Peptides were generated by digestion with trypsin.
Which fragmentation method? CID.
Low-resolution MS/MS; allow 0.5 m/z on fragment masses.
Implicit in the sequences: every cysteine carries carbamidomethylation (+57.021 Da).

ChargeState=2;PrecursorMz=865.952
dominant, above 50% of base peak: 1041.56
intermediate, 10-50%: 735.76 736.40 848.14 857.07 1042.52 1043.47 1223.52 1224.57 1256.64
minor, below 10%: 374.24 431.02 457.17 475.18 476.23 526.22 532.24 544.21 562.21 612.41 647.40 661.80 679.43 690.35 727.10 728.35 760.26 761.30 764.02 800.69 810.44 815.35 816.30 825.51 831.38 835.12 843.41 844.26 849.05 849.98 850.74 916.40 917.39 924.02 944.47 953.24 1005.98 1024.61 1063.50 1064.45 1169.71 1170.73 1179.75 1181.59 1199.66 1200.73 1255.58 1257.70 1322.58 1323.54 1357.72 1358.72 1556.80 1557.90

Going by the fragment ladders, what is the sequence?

Precursor neutral mass is 1729.889 Da (m/z 865.952, charge state 2+).

y-ion series, C-terminus onward, starting at 19.018 (water plus a proton):
y ion 532.24: +513.22 = a gap (residues unknown)
y ion 647.40: +115.16 = D
y ion 760.26: +112.86 = L/I
y ion 831.38: +71.12 = A
y ion 944.47: +113.09 = L/I
y ion 1041.56: +97.09 = P
y ion 1169.71: +128.15 = K/Q
y ion 1256.64: +86.93 = S
y ion 1357.72: +101.08 = T
Interval from the last y ion to the full peptide (MH+): 373.18 = a gap (residues unknown)

b series, read from the N-terminus, starting from a proton (1.007):
b ion 374.24: +373.23 = a gap (residues unknown)
b ion 475.18: +100.94 = T
b ion 562.21: +87.03 = S
b ion 690.35: +128.14 = K/Q
b ion 1199.66: +509.31 = a gap (residues unknown)
b ion 1556.80: +357.14 = a gap (residues unknown)
Difference between MH+ less water and the last b ion: 156.09 = R

Reading, N- to C-terminus: [373.23 Da]TS(K/Q)PLALD[357.14 Da]R (unresolved stretches are given as masses). Mass does not tell L from I, so L stands for either.

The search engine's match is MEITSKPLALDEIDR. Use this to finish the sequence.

MEI weighs 373.167, for the gap of 373.23.
EID weighs 357.154, for the gap of 357.14.
Whole peptide: calculated 1729.892 Da, measured 1729.889.

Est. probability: 99%
Fragment matches:
* 374.24 = b3
* 457.17 = b4-H2O
* 475.18 = b4
* 532.24 = y4
* 544.21 = b5-H2O
* 562.21 = b5
* 647.40 = y5
* 679.43 = y12^2
* 690.35 = b6
* 735.76 = y13^2
* 760.26 = y6
* 831.38 = y7
* 857.07 = precursor-H2O^2
* 944.47 = y8
* 1024.61 = y9-NH3
* 1041.56 = y9
* 1042.52 = y9 13C
* 1169.71 = y10
* 1170.73 = y10 13C
* 1181.59 = b11-H2O
* 1199.66 = b11
* 1200.73 = b11 13C
* 1256.64 = y11
* 1257.70 = y11 13C
* 1357.72 = y12
* 1358.72 = y12 13C
* 1556.80 = b14
* 1557.90 = b14 13C